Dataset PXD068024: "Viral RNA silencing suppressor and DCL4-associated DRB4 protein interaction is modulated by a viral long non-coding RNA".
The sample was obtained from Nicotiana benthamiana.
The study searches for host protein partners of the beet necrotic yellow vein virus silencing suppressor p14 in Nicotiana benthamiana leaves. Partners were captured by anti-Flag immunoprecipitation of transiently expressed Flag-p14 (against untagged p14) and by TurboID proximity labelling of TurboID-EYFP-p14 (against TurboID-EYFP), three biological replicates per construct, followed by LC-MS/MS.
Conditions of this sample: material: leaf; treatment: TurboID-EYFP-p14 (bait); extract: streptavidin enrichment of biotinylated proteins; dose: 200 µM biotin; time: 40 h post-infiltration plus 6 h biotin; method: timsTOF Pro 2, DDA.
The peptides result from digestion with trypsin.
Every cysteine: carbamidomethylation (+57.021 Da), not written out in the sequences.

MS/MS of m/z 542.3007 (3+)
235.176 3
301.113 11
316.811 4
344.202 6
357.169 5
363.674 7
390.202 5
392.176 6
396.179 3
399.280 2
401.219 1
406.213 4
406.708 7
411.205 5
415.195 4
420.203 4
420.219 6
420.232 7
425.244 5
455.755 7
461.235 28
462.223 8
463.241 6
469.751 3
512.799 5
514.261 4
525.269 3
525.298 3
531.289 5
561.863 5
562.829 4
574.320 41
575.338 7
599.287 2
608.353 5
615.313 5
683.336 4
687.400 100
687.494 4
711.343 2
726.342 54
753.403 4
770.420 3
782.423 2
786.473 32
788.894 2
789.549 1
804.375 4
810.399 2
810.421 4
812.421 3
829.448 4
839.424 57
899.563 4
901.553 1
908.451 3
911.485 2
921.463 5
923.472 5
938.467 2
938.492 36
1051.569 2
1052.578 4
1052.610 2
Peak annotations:
301.113: int DGQ
344.202: y7(2+)
363.674: b7(2+)
390.202: y4
411.205: b8-H2O(2+)
420.219: b8(2+)
461.235: y5
469.751: b9(2+)
574.320: y6
687.400: y7
726.342: b7
786.473: y8
839.424: b8
899.563: y9
921.463: b9-NH3
938.492: b9
1051.569: b10
Rank 1: KPAEDGQLVILAAGDK (prob. 90%)
Modifications: none | Explained intensity: 69% | Bond coverage: 6 of 15 | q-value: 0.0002 | Precursor neutral mass: 1623.880 Da